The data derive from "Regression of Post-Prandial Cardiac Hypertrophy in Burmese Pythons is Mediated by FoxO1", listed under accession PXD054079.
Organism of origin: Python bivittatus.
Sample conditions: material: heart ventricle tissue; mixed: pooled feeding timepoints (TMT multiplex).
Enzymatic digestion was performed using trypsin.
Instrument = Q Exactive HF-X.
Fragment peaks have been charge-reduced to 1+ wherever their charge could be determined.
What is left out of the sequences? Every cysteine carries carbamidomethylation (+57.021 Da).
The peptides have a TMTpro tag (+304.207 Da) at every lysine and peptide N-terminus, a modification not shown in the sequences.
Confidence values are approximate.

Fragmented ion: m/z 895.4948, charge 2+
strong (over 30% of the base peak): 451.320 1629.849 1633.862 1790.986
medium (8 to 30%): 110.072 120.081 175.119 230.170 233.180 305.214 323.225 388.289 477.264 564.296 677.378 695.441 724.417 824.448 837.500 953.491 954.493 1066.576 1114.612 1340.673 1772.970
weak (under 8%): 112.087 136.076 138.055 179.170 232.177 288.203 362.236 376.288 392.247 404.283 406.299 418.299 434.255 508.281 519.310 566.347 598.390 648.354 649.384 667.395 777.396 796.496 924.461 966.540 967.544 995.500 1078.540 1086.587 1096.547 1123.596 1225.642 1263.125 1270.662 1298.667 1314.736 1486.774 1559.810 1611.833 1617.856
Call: GDSLFELGTDK
Match confidence: 0.99
Alternatives: n/a
Modified residues: only the fixed ones
Chemical formula: C67[13C]14H130N14[15N]4O26
Mass error: -0.2 ppm
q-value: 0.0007
Taxon: Python bivittatus
Measured neutral mass: 1788.975 Da
Annotated peaks:
451.320: y1+
566.347: y2+
667.395: y3+
724.417: y4+
837.500: y5+
966.540: y6+
362.236: b1+
477.264: b2+
564.296: b3+
677.378: b4+
824.448: b5+
953.491: b6+
1066.576: b7+
1123.596: b8+
649.384: y3-H2O+
120.081: F immonium
305.214: tag ion